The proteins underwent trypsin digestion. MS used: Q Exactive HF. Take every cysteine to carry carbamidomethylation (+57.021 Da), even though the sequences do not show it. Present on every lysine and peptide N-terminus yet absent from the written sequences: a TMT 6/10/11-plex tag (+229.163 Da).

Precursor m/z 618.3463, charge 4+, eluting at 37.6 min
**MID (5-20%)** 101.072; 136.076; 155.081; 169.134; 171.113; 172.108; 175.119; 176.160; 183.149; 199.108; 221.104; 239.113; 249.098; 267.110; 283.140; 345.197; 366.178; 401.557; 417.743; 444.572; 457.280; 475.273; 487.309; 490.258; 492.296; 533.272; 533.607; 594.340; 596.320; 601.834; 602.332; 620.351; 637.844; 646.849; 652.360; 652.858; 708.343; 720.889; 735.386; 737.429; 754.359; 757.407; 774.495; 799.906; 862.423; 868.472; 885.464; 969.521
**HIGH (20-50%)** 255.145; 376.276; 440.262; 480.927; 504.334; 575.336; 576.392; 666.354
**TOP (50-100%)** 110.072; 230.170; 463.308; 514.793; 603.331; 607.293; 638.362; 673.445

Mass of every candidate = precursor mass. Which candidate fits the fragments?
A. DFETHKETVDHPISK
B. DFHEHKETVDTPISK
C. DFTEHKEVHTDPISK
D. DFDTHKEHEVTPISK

D
Matching b and y ions: 5 for A, 6 for B, 5 for C and 14 for D.

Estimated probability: 0.99
Annotated peaks: y1 +K at 376.276; y2 +S at 463.308; y3 +I at 576.392; y4 +P at 673.445; y5 +T at 774.495; b1 +D at 345.197; b3 +FD at 607.293; b4 +T at 708.343; b6^2 +HK at 601.834; b6^3 at 401.557; b7^2 +E at 666.354; b7^3 at 444.572; b8^3 +H at 490.258; b9^3 +E at 533.272; internal HEV at 366.178; immonium H at 110.072; tag ion at 230.170; b9^3+i at 533.607; b6^2+i at 602.332